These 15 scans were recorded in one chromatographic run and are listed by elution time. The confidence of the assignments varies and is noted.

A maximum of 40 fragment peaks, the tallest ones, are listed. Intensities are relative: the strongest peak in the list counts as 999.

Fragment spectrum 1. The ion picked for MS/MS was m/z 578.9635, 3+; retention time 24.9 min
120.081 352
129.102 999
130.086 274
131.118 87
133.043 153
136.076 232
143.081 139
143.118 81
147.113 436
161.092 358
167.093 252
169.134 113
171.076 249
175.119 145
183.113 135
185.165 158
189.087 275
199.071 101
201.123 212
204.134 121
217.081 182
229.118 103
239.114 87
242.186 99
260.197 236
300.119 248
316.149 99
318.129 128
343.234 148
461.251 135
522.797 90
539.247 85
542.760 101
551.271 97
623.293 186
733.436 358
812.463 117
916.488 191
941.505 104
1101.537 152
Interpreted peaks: 147.113: y1+, 343.234: y3+, 239.114: b2+, 539.247: b9++, 623.293: b11++, 129.102: y1-H2O+, 130.086: y1-NH3+, 120.081: immonium F, 133.043: immonium C(cam)
Peptide: HTNIAVH(cam)C(cam)SPAFPVK - 0.35 / other - 0.65
Neutral mass: 1733.869 Da

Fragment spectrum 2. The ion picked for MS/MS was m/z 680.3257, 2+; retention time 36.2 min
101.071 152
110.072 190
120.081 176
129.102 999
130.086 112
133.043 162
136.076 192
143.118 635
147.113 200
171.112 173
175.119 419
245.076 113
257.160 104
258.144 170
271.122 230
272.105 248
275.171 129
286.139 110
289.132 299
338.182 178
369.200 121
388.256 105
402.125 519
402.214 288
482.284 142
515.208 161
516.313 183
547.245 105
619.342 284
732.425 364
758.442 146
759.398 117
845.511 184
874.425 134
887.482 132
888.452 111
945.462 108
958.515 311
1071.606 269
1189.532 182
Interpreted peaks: 175.119: y1+, 547.245: y4+, 759.398: y6+, 874.425: y7+, 945.462: y8+, 1189.532: y10+, 171.112: b2+, 286.139: b3+, 143.118: a2+, 258.144: a3+
Peptide: AVDEADLVDAE(cam)R - 0.35 / AVDEADLVD(cam)AER - 0.35 / other - 0.30
The peaks do not settle the modification site.
Neutral mass: 1358.637 Da

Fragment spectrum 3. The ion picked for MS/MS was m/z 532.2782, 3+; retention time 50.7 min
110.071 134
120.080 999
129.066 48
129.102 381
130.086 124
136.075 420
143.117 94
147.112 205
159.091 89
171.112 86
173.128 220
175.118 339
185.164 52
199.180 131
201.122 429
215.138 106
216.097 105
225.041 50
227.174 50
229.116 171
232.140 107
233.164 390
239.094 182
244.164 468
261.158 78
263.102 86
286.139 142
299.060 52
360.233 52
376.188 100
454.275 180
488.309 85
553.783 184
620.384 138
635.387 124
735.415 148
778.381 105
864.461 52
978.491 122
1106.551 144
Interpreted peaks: 175.118: y1+, 360.233: y2+, 620.384: y4+, 735.415: y5+, 864.461: y6+, 978.491: y7+, 1106.551: y9+, 553.783: y9++, 261.158: b2+, 376.188: b3+, 233.164: a2+, 286.139: int. DLG, 120.080: immonium F
Peptide: LFDLGANEDFIK(cam)R - 0.75 / other - 0.25
Neutral mass: 1593.813 Da

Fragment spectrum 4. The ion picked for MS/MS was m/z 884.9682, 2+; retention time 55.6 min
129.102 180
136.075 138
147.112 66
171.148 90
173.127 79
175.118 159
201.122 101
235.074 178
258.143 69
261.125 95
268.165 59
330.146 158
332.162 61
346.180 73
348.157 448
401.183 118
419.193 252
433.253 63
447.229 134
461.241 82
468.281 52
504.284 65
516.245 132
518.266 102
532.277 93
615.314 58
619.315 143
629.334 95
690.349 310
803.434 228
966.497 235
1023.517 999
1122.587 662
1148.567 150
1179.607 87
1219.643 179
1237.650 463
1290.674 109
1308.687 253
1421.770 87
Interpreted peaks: 175.118: y1+, 346.180: y3+, 447.229: y4+, 518.266: y5+, 619.315: y6+, 690.349: y7+, 1023.517: y10+, 1122.587: y11+, 201.122: b2+, 803.434: b8+, 966.497: b9+, 629.334: b6-H2O+, 173.127: a2+, 348.157: int. M(diox)LA, 136.075: immonium Y
Peptide: ISM(diox)LAVVGYIATATGNR - 0.35 / other - 0.65
Neutral mass: 1767.922 Da

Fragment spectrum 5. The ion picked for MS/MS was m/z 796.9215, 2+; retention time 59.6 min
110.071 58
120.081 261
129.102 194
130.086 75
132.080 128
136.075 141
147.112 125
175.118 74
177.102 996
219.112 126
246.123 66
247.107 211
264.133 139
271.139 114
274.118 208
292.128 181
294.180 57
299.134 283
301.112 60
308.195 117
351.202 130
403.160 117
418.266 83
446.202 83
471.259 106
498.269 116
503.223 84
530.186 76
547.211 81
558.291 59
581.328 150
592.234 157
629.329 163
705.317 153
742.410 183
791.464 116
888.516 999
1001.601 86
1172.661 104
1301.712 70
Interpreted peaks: 147.112: y1+, 418.266: y4+, 581.328: y5+, 791.464: y7+, 888.516: y8+, 1001.601: y9+, 1172.661: y11+, 1301.712: y12+, 292.128: b2+, 592.234: b5+, 705.317: b6+, 129.102: y1-H2O+, 130.086: y1-NH3+, 274.118: b2-H2O+, 403.160: b3-H2O+, 177.102: a1+, 264.133: a2+, 301.112: int. EGN, 308.195: int. LPP, 471.259: int. PPIY, 558.291: int. PPIYS, 629.329: int. PPIYSA, 120.081: immonium F, 136.075: immonium Y
Peptide: (cam)-FSEGNLPPIYSAIK - 0.70 / other - 0.30
Neutral mass: 1591.828 Da

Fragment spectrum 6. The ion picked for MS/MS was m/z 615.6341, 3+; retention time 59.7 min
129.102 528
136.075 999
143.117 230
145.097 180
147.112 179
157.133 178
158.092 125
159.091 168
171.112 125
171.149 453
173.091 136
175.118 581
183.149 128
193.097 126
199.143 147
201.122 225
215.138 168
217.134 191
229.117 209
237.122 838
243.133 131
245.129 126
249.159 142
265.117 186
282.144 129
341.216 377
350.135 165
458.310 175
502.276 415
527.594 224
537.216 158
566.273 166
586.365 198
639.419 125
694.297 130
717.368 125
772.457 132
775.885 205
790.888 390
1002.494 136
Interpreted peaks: 175.118: y1+, 458.310: y4+, 586.365: y5+, 772.457: y7+, 790.888: y14++, 527.594: y14+++, 265.117: b2+, 158.092: y1-NH3+, 237.122: a2+, 136.075: immonium Y
Peptide: TYPFNPSVESVQVALR and a calcium ion in place of two protons (+37.947 Da), position not fixed by the fragments - 0.40 / other - 0.60
Neutral mass: 1843.880 Da

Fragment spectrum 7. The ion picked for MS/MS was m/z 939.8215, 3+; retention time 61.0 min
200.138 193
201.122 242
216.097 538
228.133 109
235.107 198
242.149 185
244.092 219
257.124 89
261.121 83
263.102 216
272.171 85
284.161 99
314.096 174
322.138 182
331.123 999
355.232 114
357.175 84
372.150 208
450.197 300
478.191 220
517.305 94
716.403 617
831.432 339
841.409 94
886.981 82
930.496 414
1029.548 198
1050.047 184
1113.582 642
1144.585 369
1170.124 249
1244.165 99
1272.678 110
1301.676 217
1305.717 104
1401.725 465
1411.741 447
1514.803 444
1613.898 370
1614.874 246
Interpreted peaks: 517.305: y4+, 716.403: y6+, 831.432: y7+, 930.496: y8+, 1029.548: y9+, 1144.585: y10+, 1272.678: y11+, 1401.725: y12+, 1514.803: y13+, 1613.898: y14+, 1113.582: y20++, 1170.124: y21++, 216.097: b2+, 331.123: b3+, 478.191: b4+, 314.096: b3-NH3+, 450.197: a4+, 235.107: int. DF-CO, 242.149: int. QI, 244.092: int. QD, 257.124: int. QQ, 263.102: int. DF, 357.175: int. LGAD, 372.150: int. DQQ
Peptide: SQDFLGADQQIVIEKDVVDAQTIQR isolated at M+1 - 0.99
PTMs: none
Theoretical neutral mass: 2815.4352 Da
From protein: SEC63 domain-containing protein (PTTT1_LOCUS16388, A0A8J9TJ48)
Position in protein: 497-521
Neutral mass: 2816.443 Da (M+1 peak)

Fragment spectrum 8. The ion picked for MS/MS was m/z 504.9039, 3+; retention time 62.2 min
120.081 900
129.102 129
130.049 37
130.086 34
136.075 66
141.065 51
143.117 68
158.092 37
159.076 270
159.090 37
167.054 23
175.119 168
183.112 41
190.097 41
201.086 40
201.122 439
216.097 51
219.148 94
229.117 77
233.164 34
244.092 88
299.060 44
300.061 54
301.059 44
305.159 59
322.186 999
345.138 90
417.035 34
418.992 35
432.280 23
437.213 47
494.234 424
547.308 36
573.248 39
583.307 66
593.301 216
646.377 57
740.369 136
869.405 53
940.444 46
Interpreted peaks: 175.119: y1+, 322.186: y2+, 437.213: y3+, 494.234: y4+, 593.301: y5+, 740.369: y6+, 869.405: y7+, 940.444: y8+, 229.117: b2+, 573.248: b5+, 158.092: y1-NH3+, 305.159: y2-NH3+, 201.122: a2+, 141.065: int. TG-H2O, 159.076: int. TG, 201.086: int. AE, 216.097: int. GE(cam)-CO, 244.092: int. GE(cam), 345.138: int. TGE(cam), 120.081: immonium F
Peptide: DLTGE(cam)AEFVGDFR - 0.65 / (cam)-DLTGEAEFVGDFR - 0.05 / other - 0.30
The peaks do not settle the modification site.
Neutral mass: 1511.690 Da

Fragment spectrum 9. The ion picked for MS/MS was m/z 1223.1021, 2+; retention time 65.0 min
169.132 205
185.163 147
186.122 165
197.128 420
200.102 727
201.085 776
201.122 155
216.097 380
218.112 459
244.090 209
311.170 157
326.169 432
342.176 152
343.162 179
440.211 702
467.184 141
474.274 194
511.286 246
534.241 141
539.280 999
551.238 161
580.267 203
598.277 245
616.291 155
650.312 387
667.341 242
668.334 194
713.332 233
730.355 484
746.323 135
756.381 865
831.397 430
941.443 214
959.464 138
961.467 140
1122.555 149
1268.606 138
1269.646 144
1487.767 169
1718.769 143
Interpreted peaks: 218.112: y2+, 756.381: y7+, 201.085: b2+, 616.291: b6+, 959.464: b9+, 200.102: y2-H2O+, 598.277: b6-H2O+, 941.443: b9-H2O+, 311.170: int. PVN, 326.169: int. PVE, 342.176: int. NVQ, 343.162: int. VEN, 440.211: int. PVEN, 539.280: int. PVENV, 667.341: int. PVENVQ
Peptide: EASQSLLETPVNAGYQPVENVQA isolated at M+1 - 0.90
PTMs: none
Theoretical neutral mass: 2443.1867 Da
From protein: Uncharacterized protein (PTTT1_LOCUS15139, A0A8J9X3C3)
Position in protein: 153-175
Neutral mass: 2444.190 Da (M+1 peak)

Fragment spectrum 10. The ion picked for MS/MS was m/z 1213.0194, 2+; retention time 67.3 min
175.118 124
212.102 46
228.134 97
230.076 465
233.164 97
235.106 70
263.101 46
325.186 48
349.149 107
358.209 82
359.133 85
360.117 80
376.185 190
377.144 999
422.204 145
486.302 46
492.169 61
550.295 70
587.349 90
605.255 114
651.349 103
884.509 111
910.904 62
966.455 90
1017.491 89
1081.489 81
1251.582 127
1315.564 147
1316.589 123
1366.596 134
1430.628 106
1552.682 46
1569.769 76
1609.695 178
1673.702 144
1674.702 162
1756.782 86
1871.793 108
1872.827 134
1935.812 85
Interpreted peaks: 422.204: y3+, 550.295: y4+, 651.349: y5+, 966.455: y7+, 1081.489: y8+, 1315.564: y10+, 1430.628: y11+, 1673.702: y13+, 910.904: y14++, 1935.812: y15+, 230.076: b2+, 377.144: b3+, 605.255: b5+, 358.209: y3-CH4SO+, 486.302: y4-CH4SO+, 587.349: y5-CH4SO+, 1251.582: y10-CH4SO+, 1552.682: y12-CH4SO+, 1756.782: y14-CH4SO+, 1871.793: y15-CH4SO+, 359.133: b3-H2O+, 360.117: b3-NH3+, 349.149: a3+, 235.106: int. SF, 263.101: int. DF, 376.185: int. DFI, 1674.702: y13+ M+1
Peptide: NDFIDFGWDSFDE(cam)ETKM(ox)QK - 0.35 / NDFIDFGWDSFDEE(cam)TKM(ox)QK - 0.35 / other - 0.30
The peaks do not settle the modification site.
Neutral mass: 2424.024 Da

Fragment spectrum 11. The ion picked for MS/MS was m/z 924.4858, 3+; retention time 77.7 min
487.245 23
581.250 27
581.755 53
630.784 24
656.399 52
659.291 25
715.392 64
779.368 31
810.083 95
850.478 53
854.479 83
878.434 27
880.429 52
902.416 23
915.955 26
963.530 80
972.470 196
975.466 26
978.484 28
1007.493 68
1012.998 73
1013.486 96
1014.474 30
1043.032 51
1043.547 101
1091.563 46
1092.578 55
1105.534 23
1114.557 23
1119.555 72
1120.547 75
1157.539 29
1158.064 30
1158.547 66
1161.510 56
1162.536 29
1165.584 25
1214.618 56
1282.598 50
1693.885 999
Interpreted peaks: 656.399: y6+, 850.478: y7+, 1043.032: y20++, 1092.578: y21++
Peptide: TLEPFVC(cam)GGSAATFASVIIH(cam)PIDLAK - 0.40 / other - 0.60
Neutral mass: 2770.436 Da

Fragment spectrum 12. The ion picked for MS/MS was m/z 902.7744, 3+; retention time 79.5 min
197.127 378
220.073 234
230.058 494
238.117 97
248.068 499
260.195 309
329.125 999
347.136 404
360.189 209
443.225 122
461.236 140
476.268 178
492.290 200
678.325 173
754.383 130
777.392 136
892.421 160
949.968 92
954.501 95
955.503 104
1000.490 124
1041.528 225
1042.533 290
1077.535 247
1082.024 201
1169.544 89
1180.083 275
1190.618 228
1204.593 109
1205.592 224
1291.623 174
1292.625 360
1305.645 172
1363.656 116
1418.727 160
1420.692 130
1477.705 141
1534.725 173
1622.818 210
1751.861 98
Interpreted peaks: 260.195: y2+, 476.268: y4+, 678.325: y6+, 777.392: y7+, 892.421: y8+, 1077.535: y10+, 1190.618: y11+, 1305.645: y12+, 1418.727: y13+, 1622.818: y15+, 1751.861: y16+, 949.968: y17++, 1000.490: y18++, 1082.024: y19++, 1180.083: y21++, 248.068: b2+, 347.136: b3+, 230.058: b2-H2O+, 329.125: b3-H2O+, 220.073: a2+, 197.127: int. VP, 360.189: int. PVY, 461.236: int. PVYT
Peptide: C(cam)SVPVYTFEGFLDLGKDVSDTDLK isolated at M+1 - 0.99
PTMs: carbamidomethylation on C1
Theoretical neutral mass: 2704.2942 Da
Neutral mass: 2705.301 Da (M+1 peak)

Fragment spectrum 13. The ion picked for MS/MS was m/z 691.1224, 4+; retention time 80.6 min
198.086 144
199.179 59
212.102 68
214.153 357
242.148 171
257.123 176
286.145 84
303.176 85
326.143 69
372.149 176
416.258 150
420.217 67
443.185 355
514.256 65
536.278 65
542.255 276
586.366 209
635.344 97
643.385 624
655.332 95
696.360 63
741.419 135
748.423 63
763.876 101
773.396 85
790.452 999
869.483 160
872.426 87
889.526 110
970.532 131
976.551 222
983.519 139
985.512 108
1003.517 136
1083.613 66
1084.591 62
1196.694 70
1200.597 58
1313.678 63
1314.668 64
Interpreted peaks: 303.176: y2+, 416.258: y3+, 586.366: y5+, 643.385: y6+, 790.452: y7+, 889.526: y8+, 976.551: y9+, 257.123: b2+, 372.149: b3+, 443.185: b4+, 542.255: b5+, 655.332: b6+, 983.519: b9+, 1314.668: b12+, 286.145: y2-NH3+, 763.876: b14-H2O++, 514.256: a5+, 214.153: int. LQ-CO, 242.148: int. LQ
Peptide: (cam)-AQDAVLATRPFSETLQSVFGGLIQR - 0.75 / other - 0.25
Neutral mass: 2760.460 Da

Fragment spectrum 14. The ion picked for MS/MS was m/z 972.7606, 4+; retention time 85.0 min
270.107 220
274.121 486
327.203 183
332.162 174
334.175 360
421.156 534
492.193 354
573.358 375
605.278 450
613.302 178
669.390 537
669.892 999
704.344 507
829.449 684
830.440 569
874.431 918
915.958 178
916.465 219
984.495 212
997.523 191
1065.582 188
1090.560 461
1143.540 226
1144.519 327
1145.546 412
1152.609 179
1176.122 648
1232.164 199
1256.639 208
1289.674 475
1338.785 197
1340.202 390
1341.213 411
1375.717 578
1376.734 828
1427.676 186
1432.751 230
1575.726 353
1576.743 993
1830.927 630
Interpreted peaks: 573.358: y5+, 997.523: y9+, 1256.639: y12+, 1830.927: y18+, 915.958: y18++, 984.495: y19++, 1090.560: y21++, 1232.164: y24++, 1289.674: y25++, 1340.202: y26++, 1375.717: y27++, 274.121: b2+, 421.156: b3+, 605.278: b5+, 704.344: b6+, 327.203: int. AVVG, 332.162: int. M(ox)LA, 334.175: int. GYI, 492.193: int. C(cam)M(ox)LA, 916.465: y18++ M+1
Peptide: IC(cam)M(ox)LAVVGYIATDLGIIVHPYGSGLTSATAHDALLEK isolated at M+2 - 0.90
PTMs: carbamidomethylation on C2 and oxidation on M3
Theoretical neutral mass: 3885.0056 Da
From protein: Protein fucoxanthin chlorophyll a/c protein (Lhcr12, B7FQE0)
Position in protein: 81-117
Neutral mass: 3887.013 Da (M+2 peak)

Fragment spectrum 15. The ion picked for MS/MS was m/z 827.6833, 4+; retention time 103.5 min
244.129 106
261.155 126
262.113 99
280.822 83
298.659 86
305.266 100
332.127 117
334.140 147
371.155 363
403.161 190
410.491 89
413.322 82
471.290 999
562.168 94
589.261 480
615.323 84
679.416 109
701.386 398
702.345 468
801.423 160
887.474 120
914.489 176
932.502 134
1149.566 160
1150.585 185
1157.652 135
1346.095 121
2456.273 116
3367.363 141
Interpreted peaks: 261.155: y2+, 471.290: y4+, 932.502: y9+, 1149.566: y11+, 801.423: b8+, 914.489: b9+, 244.129: y2-NH3+, 334.140: int. DFA, 371.155: int. PASD, 589.261: int. PASDFA
Peptide: VIPASDFAIPLFGPIFC(cam)GAIAGC(cam)GGSFLPLNK isolated at M+1 - 0.60 / other - 0.40
Neutral mass: 3306.704 Da (M+1 peak)

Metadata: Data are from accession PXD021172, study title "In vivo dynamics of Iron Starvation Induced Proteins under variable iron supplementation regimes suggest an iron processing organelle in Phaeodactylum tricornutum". organism=Phaeodactylum tricornutum. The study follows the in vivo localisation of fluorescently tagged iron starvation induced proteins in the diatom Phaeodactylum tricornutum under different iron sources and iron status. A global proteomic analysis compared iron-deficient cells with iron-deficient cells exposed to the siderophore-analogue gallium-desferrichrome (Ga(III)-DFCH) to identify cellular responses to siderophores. Conditions of this sample: material: cells. Protease for the digest: trypsin. The instrument was Q Exactive Plus.